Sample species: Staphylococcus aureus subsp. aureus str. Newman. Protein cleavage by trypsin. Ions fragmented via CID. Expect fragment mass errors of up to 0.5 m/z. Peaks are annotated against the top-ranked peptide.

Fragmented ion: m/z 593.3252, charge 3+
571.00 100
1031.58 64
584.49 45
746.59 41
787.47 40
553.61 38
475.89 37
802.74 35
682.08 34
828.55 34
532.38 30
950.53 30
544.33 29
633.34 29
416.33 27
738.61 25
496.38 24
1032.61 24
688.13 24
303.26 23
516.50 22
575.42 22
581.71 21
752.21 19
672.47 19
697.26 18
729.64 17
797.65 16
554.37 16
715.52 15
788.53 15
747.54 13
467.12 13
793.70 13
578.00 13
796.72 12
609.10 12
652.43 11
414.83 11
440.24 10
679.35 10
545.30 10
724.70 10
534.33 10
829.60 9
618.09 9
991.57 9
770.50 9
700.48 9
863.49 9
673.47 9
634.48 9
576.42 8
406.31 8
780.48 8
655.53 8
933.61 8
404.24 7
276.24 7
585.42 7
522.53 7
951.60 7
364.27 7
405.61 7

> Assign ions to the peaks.
303.26,y2
416.33,y3
544.33,y4
672.47,y5
787.47,y6
950.53,y7
475.89,y7++
532.38,y8++
688.13,y11++
752.21,y12++
276.24,b2
404.24,b3
715.52,b6
828.55,b7
414.83,b7++
991.57,b8
496.38,b8++
553.61,b9++
618.09,b10++
682.08,b11++
738.61,b12++
802.74,b13++
655.53,y5-NH3
729.64,b12-H2O++
545.30,y4 13C
673.47,y5 13C
788.53,y6 13C
829.60,b7 13C
951.60,y7 13C

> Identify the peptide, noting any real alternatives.
FKQPTLLYDQQIQR
How sure: secure

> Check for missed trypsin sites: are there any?
Yes; the enzyme missed 1, after K2.